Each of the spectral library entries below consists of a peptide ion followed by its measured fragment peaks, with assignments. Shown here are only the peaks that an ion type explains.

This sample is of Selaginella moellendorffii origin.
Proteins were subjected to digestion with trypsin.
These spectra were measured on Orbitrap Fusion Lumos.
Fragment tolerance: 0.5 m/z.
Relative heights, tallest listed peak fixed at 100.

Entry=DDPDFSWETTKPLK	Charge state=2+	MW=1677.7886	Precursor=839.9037
Peak m/z|int|assignment
619.0|9|y10(2+)
687.6|5|y6
725.2|100|y12(2+)
782.8|15|y13(2+)
816.8|11|y7
1089.8|11|y9
1090.8|4|y9 iso1
Confidence: almost certain, 99%